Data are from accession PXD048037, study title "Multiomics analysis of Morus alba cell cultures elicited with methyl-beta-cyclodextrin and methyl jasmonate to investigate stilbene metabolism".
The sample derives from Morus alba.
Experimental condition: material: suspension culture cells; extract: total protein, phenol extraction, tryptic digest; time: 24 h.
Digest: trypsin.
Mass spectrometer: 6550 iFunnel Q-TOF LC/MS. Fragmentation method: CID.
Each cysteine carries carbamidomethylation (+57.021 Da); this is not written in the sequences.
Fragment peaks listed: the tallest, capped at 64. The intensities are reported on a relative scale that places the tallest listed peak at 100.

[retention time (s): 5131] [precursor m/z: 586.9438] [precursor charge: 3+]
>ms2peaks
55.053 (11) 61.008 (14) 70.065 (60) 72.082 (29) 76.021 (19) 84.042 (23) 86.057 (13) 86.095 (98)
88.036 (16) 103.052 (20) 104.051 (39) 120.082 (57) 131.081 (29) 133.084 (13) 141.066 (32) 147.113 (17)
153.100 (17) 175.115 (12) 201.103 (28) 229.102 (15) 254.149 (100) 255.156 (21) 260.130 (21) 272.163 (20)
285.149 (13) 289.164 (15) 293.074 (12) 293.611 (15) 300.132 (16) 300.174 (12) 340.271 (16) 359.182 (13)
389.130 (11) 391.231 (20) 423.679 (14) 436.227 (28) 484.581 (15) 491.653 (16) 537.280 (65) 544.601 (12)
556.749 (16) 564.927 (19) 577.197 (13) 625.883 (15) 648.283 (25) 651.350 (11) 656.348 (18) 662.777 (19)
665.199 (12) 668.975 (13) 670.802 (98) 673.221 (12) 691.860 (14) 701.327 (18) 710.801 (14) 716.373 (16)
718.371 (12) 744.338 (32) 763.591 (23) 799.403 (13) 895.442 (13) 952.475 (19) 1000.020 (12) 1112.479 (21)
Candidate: GTLFPMCGMNLTFNR
Confidence in the match: 0.99
Modifications: only the fixed ones; Elemental formula: C76H119N21O21S3; Monoisotopic mass: 1757.8052 Da; Precursor error: +2.5 ppm; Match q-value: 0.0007; Protein: UDP-arabinopyranose mutase (L484_007366, W9QXM6); Residues: 203-217
Peak identities: 289.164 y2; 436.227 y3; 537.280 y4; 895.442 y7; 952.475 y8; 1112.479 y9; 556.749 y9(2+); 670.802 y11(2+); 744.338 y12(2+); 272.163 b3; 141.066 b2-H2O; 254.149 b3-H2O; 131.081 a2; 229.102 PM internal; 389.130 PMC internal; 577.197 PMCGM internal; 70.065 imm. P; 86.095 imm. L/I; 104.051 imm. M; 120.082 imm. F